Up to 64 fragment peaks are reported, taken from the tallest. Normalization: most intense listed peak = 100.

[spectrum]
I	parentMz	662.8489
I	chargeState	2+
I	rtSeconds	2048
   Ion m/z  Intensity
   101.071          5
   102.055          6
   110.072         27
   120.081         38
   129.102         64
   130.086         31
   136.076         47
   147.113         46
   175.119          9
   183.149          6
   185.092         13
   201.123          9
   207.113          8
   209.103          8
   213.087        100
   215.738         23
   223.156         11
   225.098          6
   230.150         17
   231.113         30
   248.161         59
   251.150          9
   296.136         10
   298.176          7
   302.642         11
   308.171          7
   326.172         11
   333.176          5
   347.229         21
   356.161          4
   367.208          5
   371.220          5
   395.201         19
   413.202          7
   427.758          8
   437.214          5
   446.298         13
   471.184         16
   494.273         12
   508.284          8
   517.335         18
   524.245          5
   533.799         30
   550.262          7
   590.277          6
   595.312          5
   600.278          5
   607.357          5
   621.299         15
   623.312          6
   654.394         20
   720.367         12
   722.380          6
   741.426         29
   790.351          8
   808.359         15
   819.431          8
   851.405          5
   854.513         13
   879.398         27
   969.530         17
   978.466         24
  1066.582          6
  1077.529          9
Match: (pyro)-QFPDLSHAVVTK 0.99
Modifications: cyclisation to pyroglutamate on the N-terminus
Formula: C61H93N15O18
Theoretical neutral mass: 1323.6823 Da
Precursor mass error: +0.7 ppm
Backbone bonds with an ion: 10 of 11
Taxon: Echinococcus multilocularis
Residues the ladder does not order: Q1-F2
Fragment assignments: [(101.07, "Imm-Q"), (110.07, "Imm-H"), (120.08, "Imm-F"), (129.10, "y1-H2O"), (130.09, "y1-NH3"), (147.11, "y1"), (185.09, "internal PD-CO"), (201.12, "internal LS"), (209.10, "internal HA"), (213.09, "internal PD"), (225.10, "internal SH"), (230.15, "y2-H2O"), (231.11, "a2"), (248.16, "y2"), (296.14, "internal SHA"), (308.17, "internal HAV"), (326.17, "internal PDL"), (347.23, "y3"), (356.16, "b3"), (371.22, "y7++"), (395.20, "internal SHAV"), (413.20, "internal PDLS"), (427.76, "y8++"), (446.30, "y4"), (471.18, "b4"), (517.34, "y5"), (533.80, "y10++"), (550.26, "internal PDLSH"), (621.30, "internal PDLSHA"), (654.39, "y6"), (741.43, "y7"), (790.35, "b7-H2O"), (808.36, "b7"), (851.41, "a8"), (854.51, "y8"), (879.40, "b8"), (969.53, "y9"), (978.47, "b9"), (1066.58, "y10"), (1077.53, "b10")]

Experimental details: The sample was obtained from Echinococcus multilocularis. Conditions of this sample: material: metacestode vesicle tissue; method: nanoLC C18, Q Exactive, data-dependent label-free. Digested with trypsin. Which fragmentation method? HCD.